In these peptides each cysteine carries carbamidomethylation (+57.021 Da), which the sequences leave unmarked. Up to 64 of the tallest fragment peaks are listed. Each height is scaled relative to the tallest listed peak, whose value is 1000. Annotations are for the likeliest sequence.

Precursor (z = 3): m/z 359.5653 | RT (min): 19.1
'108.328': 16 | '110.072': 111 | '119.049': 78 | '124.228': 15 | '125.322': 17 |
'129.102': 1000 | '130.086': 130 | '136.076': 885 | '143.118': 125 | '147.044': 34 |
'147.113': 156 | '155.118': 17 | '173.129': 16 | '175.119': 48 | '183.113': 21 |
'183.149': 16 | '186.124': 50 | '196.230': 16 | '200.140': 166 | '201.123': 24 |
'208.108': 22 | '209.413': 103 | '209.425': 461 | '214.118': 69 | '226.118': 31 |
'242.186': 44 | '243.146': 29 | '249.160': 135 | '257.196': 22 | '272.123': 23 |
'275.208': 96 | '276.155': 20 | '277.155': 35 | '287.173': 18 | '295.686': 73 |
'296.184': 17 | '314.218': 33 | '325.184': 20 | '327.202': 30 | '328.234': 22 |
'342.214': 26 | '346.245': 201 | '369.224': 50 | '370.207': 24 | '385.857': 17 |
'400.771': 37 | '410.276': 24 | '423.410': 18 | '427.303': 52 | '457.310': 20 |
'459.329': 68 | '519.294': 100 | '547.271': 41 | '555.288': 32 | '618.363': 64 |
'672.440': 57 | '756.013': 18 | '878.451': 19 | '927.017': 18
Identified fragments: 147.113 = y1 +K | 275.208 = y2 +K | 346.245 = y3 +A | 459.329 = y4 +I | 672.440 = y6 +NV | 400.771 = y7²⁺ +K | 457.310 = y8²⁺ +L | 277.155 = b2 +YL | 519.294 = b4 +KN | 618.363 = b5 +V | 129.102 = y1-H2O | 130.086 = y1-NH3 | 257.196 = y2-H2O | 328.234 = y3-H2O | 249.160 = a2 | 327.202 = NVI internal | 342.214 = KNV internal | 136.076 = Imm-Y
Leading candidate: YLKNVIAKK
Probability: 0.99
Alternative assignments: none in contention
Mods: none
Mass error: -1.2 ppm
Share of listed intensity explained: 60%
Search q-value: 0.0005
Order not shown by the fragments: none

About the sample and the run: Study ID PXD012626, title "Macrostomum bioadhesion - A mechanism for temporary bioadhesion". The sample comes from Macrostomum lignano. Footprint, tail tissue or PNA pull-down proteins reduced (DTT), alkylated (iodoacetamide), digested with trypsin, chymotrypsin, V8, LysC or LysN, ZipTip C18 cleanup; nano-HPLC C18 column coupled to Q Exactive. Sample conditions: strain: DV1. Proteolysis: trypsin. Spectra were recorded on Q Exactive using HCD fragmentation.